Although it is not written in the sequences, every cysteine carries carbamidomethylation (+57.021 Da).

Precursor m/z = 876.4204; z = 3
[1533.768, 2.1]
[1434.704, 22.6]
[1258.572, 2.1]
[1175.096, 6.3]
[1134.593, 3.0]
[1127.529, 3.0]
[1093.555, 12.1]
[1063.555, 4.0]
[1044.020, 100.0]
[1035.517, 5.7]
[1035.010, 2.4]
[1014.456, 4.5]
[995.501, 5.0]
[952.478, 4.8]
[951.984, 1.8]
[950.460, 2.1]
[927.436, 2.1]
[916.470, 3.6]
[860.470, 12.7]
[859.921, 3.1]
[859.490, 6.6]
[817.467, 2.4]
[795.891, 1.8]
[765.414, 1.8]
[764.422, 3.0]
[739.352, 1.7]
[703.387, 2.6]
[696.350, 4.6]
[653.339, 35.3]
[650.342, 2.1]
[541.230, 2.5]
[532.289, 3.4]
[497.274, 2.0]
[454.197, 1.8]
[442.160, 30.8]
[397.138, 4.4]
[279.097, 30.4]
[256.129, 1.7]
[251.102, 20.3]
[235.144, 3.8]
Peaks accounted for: 251.102: a2, 256.129: PSA internal, 279.097: b2, 442.160: b3, 497.274: PSALQ internal, 541.230: b4, 653.339: y5, 739.352: y12^2+, 795.891: y13^2+, 859.921: y14^2+, 916.470: y15^2+, 951.984: y16^2+, 995.501: y17^2+, 1035.010: y18-18^2+, 1035.517: y18-17^2+, 1044.020: y18^2+, 1093.555: y19^2+, 1175.096: y20^2+
Peptide call: DYYVPSALQLFSTSMRDPAFYR (90%)
Formula: C121H175N29O35S | Monoisotopic mass: 2626.2526 Da | Mass error: -5.0 ppm | Matched intensity: 73% | Cleavages seen: 10 of 21 | Precursor neutral mass: 2626.239 Da | Order taken from the database: D1-Y2, F11-D17, P18-R22

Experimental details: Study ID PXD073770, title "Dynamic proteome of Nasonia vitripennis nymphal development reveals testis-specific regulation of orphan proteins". Species: Nasonia vitripennis. Digestion enzyme: trypsin. Tandem mass spectra were obtained on Q Exactive HF.